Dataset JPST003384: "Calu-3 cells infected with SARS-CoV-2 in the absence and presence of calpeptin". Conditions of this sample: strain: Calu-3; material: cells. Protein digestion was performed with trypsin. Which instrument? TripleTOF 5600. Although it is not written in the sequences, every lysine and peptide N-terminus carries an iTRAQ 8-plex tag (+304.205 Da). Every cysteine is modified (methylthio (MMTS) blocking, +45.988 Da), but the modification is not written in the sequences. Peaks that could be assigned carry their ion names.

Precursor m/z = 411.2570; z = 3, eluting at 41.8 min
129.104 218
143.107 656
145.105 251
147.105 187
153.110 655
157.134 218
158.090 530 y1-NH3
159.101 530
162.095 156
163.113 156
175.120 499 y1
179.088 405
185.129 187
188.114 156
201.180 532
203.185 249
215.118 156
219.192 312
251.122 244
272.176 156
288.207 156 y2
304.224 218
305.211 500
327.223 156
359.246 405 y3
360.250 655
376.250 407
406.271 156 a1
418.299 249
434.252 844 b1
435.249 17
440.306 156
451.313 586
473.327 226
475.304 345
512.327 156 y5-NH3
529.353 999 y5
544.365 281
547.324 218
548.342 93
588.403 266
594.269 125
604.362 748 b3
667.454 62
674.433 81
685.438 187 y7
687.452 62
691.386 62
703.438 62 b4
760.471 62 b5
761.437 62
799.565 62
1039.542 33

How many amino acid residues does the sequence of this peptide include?
9 residues in total.

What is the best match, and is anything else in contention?
1. ELGVGIALR	90%

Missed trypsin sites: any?
Zero.

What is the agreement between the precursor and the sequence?
Expected m/z 411.2607; deviation -9.0 ppm.

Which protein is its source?
Fatty acid-binding protein 5 (FABP5, Q01469), residues 25 to 33.